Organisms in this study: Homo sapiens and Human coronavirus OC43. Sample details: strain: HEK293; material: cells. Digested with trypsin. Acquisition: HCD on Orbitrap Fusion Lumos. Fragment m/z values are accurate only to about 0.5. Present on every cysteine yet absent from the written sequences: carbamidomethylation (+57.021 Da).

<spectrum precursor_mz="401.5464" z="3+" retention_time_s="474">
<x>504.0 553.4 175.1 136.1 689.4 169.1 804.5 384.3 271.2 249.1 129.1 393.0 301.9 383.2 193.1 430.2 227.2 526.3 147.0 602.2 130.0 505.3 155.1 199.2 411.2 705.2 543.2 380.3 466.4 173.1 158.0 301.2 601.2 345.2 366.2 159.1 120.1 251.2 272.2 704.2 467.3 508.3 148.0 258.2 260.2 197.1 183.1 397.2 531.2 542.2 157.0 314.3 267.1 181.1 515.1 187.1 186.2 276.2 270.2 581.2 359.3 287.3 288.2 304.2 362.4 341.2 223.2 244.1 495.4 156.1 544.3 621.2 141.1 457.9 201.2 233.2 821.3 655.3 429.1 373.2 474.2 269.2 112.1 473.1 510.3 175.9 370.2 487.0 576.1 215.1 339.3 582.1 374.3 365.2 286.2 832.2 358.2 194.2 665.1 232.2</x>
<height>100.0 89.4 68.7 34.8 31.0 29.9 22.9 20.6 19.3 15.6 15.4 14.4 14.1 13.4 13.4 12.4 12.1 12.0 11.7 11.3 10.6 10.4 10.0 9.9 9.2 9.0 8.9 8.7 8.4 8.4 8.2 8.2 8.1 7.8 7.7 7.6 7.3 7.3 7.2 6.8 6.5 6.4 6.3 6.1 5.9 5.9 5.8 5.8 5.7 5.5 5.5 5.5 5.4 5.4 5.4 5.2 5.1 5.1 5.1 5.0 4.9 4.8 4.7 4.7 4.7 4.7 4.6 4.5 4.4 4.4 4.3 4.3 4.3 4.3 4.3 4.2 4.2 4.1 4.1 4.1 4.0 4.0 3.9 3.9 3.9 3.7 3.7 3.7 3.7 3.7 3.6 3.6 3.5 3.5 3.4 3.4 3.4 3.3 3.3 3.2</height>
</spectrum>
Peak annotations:
m/z 129.1: y1-H2O
m/z 147.0: y1
m/z 158.0: a2
m/z 169.1: b2-NH3
m/z 186.2: b2
m/z 276.2: y2
m/z 287.3: b3
m/z 358.2: b4
m/z 373.2: y3
m/z 504.0: y4
m/z 543.2: b6
m/z 544.3: b6 13C
Shortlist:
* KGTANARMPEK (prob. 0.85)
* RGGLGCSPASIK (prob. 0.10)
Molecular formula: C49H87N17O16S
Calculated mass: 1201.6237 Da
Bonds covered: 8 of 10
Neutral mass: 1201.617 Da